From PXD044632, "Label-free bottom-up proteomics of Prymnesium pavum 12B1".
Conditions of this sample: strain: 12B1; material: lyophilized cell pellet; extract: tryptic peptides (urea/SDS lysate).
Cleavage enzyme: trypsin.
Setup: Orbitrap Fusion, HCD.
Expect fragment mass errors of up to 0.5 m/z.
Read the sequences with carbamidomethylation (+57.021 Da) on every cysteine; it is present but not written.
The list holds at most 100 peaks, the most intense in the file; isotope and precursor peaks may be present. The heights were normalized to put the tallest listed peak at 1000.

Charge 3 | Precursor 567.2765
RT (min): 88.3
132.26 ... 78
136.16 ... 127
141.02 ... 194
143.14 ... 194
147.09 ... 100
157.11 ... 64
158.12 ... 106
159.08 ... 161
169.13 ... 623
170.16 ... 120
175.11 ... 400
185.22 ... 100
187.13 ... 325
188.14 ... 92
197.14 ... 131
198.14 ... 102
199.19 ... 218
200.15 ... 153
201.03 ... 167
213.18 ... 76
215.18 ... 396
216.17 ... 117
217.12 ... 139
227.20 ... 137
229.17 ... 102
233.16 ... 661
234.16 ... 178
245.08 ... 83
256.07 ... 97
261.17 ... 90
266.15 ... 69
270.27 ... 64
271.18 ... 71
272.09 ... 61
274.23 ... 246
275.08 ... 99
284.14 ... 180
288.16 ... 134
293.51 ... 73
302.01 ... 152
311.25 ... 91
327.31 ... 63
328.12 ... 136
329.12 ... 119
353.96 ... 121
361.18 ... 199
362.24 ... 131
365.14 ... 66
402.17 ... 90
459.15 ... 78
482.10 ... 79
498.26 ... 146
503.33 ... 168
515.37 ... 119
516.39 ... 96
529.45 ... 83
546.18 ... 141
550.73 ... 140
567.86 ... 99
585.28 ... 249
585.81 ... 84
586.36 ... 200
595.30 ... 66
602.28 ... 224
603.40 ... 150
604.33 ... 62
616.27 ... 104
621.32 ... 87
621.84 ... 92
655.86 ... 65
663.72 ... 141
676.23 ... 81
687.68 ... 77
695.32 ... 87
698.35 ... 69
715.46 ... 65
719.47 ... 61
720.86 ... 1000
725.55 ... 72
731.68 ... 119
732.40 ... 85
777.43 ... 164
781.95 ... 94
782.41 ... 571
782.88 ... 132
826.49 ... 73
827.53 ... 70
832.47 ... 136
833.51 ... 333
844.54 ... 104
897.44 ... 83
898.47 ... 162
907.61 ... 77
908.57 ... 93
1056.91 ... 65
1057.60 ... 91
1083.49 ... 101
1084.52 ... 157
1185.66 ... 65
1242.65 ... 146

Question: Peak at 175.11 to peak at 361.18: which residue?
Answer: Delta = 186.07; match: tryptophan (W) (residue mass 186.08).

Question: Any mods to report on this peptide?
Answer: No, none.

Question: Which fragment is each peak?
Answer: 175.11: y(1), 361.18: y(2), 498.26: y(3), 585.28: y(4), 698.35: y(5), 826.49: y(6), 897.44: y(7), 1083.49: y(9), 621.32: y(11)++, 215.18: b(2), 328.12: b(3), 459.15: b(4), 402.17: b(8)++, 157.11: y(1)-H2O, 158.12: y(1)-NH3, 197.14: b(2)-H2O, 187.13: a(2), 159.08: W immonium

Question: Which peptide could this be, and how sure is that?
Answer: VDLMGTGEAQLSHWR - 99%

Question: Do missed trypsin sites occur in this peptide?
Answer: The peptide contains none.

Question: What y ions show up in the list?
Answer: y1, y2, y3, y4, y5, y6, y7, y9 and y11.

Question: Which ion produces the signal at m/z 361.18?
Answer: The peak at m/z 361.18 comes from y(2), that is, the last 2 residues (WR), charge 1+.